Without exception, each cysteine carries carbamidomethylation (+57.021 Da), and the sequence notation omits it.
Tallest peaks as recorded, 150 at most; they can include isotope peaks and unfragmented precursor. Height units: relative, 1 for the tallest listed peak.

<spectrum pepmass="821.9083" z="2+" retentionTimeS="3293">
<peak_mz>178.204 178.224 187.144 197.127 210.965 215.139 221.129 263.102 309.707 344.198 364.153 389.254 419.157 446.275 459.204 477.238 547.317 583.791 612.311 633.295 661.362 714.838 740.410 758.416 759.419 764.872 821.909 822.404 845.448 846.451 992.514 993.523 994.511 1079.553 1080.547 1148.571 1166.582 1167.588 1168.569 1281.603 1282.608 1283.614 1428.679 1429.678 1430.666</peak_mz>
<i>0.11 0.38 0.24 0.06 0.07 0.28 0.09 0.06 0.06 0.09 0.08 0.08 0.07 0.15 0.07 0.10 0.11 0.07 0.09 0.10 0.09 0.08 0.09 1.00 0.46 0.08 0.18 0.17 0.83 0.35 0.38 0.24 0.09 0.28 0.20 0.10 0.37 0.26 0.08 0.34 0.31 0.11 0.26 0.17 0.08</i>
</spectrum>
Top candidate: LTFDSSFSPNTGK[+114.0429]K
Chance of being right: 0.99
Modified residues: a diglycine remnant of ubiquitin on K13
Elemental formula: C72H111N19O25
Precursor mass error: +1.3 ppm
Share of listed intensity explained: 87%
Bond coverage: 11 of 13
Protein's organism: Homo sapiens
Order taken from the database: L1-T2, K13-K14
Annotation: 187.14: a2; 197.13: b2-H2O; 215.14: b2; 263.10: internal-FD; 344.20: b3-H2O; 364.15: internal-TFD; 389.25: y2; 446.28: y3; 477.24: b4; 547.32: y4; 583.79: y10^2; 612.31: internal-PNTGK[+114.0429]; 633.30: b6-H2O; 661.36: y5; 714.84: y12^2; 740.41: y6-H2O; 758.42: y6; 759.42: y6+i; 821.91: prec^2; 822.40: prec^2+i; 845.45: y7; 846.45: y7+i; 992.51: y8; 993.52: y8+i; 1079.55: y9; 1080.55: y9+i; 1148.57: y10-H2O; 1166.58: y10; 1167.59: y10+i; 1281.60: y11; 1282.61: y11+i; 1283.61: y11+2i; 1428.68: y12; 1429.68: y12+i

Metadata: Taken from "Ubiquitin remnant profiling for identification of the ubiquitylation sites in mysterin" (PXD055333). The sample was obtained from Homo sapiens. Experimental condition: strain: HEK293T; material: cells; genotype: mysterin RING finger mutant (H4014N) overexpression; extract: K-ε-GG ubiquitin remnant peptide enrichment. Digestion: trypsin. For these measurements the instrument was Orbitrap Fusion Lumos and fragmentation was done by HCD.